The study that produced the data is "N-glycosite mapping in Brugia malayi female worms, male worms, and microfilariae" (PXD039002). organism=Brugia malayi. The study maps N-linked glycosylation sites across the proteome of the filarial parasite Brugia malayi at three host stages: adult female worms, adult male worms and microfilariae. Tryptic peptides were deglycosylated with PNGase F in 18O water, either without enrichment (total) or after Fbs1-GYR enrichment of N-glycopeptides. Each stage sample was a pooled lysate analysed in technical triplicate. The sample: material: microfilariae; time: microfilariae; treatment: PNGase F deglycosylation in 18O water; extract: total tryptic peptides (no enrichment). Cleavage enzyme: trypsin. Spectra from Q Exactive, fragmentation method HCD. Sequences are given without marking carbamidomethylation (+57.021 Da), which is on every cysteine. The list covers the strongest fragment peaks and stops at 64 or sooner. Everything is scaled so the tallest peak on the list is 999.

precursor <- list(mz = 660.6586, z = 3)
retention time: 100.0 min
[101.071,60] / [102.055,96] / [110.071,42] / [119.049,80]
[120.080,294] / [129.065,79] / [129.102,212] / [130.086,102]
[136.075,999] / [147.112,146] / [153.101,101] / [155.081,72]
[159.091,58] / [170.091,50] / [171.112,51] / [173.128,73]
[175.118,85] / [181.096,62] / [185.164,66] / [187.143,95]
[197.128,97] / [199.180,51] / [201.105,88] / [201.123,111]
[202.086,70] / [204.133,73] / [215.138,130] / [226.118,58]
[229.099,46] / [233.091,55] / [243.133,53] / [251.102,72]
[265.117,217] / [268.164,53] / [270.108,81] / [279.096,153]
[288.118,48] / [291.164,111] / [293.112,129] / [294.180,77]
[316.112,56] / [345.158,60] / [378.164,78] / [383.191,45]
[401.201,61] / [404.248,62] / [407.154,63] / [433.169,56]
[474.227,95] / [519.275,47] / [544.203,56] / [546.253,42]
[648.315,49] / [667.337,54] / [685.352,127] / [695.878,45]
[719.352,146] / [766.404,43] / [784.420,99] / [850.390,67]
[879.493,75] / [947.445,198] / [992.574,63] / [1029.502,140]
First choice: YDATLIEINPMAEDISGK
How sure: 99%
Modifications: none | Chemical formula: C86H138N20O31S | Theoretical neutral mass: 1978.9558 Da | Mass error: -0.9 ppm | Intensity explained: 47% | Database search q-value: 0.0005 | Organism: Brugia malayi | Neutral mass: 1978.954 Da | Stretches of unproven order: Y1-D2, A3-N9
Annotation: 147.112 y1, 204.133 y2, 291.164 y3, 404.248 y4, 519.275 y5, 648.315 y6, 719.352 y7, 850.390 y8, 947.445 y9, 474.227 y9++, 279.096 b2, 129.102 y1-H2O, 130.086 y1-NH3, 433.169 b4-H2O, 546.253 b5-H2O, 251.102 a2, 270.108 internal-DAT-H2O, 288.118 internal-DAT, 316.112 internal-AED, 401.201 internal-DATL, 544.203 internal-PMAED, 102.055 immonium E, 136.075 immonium Y
Probably co-isolated: YENMVYDIFK [z=2] - 293.112 b2, 294.180 y2, 407.154 b3, 685.352 y5, 784.420 y6, 1029.502 y8